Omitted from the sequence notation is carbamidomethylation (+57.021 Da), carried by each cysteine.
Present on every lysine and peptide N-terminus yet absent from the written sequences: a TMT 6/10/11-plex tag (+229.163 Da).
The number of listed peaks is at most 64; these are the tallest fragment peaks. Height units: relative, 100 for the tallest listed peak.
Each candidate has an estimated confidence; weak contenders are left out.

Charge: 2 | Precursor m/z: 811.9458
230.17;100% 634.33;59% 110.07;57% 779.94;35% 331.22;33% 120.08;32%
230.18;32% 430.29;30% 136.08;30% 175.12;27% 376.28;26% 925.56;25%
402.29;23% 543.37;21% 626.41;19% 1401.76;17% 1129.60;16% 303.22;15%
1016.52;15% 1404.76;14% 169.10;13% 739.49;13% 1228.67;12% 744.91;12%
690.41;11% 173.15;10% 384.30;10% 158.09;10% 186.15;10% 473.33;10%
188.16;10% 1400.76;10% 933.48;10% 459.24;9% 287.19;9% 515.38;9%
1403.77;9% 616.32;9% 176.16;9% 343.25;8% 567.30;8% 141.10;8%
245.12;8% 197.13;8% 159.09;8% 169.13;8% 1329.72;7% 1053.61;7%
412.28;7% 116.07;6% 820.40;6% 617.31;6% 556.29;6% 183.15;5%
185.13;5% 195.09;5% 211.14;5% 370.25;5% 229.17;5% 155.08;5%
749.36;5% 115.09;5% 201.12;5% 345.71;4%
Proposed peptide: TVLM(+15.99)LADQMISR - 0.99
Chemical formula: C66[13C]4H124N17[15N]O21S2
Matched intensity: 54%
Cleavages seen: 8 of 11
Measured neutral mass: 1621.877 Da
Order not fixed by the main ion series: Q8-S11
Annotated peaks: cleaved tag (230.17), y(5) (634.33), precursor-CH4SO++ (779.94), b(1) (331.22), b(2) (430.29), y(1) (175.12), b(7)-CH4SO (925.56), a(2) (402.29), b(3) (543.37), b(4)-CH4SO (626.41), y(10)-CH4SO (1129.60), a(1) (303.22), y(9)-CH4SO (1016.52), b(5)-CH4SO (739.49), y(11)-CH4SO (1228.67), b(4) (690.41), y(1)-NH3 (158.09), y(8) (933.48), a(3) (515.38), y(5)-H2O (616.32), y(2)-NH3 (245.12), b(8)-CH4SO (1053.61), b(2)-H2O (412.28), y(7) (820.40), y(5)-NH3 (617.31), y(6) (749.36)

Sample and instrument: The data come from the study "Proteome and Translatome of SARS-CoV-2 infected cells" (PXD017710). The biological source of the sample is Homo sapiens. Sample conditions: run type: fraction series; material: cells; fraction: 7. The protease here was trypsin. Instrument: Q Exactive HF (fragmentation by HCD).